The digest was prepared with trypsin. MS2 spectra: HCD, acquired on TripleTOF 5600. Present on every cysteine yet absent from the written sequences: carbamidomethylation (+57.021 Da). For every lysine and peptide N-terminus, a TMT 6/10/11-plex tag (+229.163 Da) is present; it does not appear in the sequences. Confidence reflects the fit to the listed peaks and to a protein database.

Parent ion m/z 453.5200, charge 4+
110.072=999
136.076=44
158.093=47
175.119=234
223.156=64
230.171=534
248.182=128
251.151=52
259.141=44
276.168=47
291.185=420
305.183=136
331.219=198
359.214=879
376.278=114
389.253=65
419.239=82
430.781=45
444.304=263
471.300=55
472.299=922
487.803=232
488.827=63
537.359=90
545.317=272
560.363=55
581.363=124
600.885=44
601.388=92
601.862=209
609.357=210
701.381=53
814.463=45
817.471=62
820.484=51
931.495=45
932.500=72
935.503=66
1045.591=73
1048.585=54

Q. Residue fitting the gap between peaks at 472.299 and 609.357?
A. Gap 137.058: histidine (H), residue mass 137.059.

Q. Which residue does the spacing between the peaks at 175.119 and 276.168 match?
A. Peak-to-peak difference 101.049; matches threonine (T), residue mass 101.048.

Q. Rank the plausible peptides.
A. ELHLDNNKLTR
Confidence: 99%

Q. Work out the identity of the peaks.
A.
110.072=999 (H immonium)
136.076=44 (unknown)
158.093=47 (y1-NH3+)
175.119=234 (y1+)
223.156=64 (internal LH-CO)
230.171=534 (tag ion)
248.182=128 (unknown)
251.151=52 (internal LH)
259.141=44 (y2-NH3+)
276.168=47 (y2+)
291.185=420 (unknown)
305.183=136 (b3++)
331.219=198 (a1+)
359.214=879 (b1+)
376.278=114 (unknown)
389.253=65 (y3+)
419.239=82 (b5++)
430.781=45 (y5++)
444.304=263 (a2+)
471.300=55 (unknown)
472.299=922 (b2+)
487.803=232 (y6++)
488.827=63 (unknown)
537.359=90 (unknown)
545.317=272 (y7++)
560.363=55 (unknown)
581.363=124 (a3+)
600.885=44 (unknown)
601.388=92 (unknown)
601.862=209 (y8++)
609.357=210 (b3+)
701.381=53 (internal DNNK)
814.463=45 (unknown)
817.471=62 (unknown)
820.484=51 (unknown)
931.495=45 (unknown)
932.500=72 (unknown)
935.503=66 (unknown)
1045.591=73 (unknown)
1048.585=54 (unknown)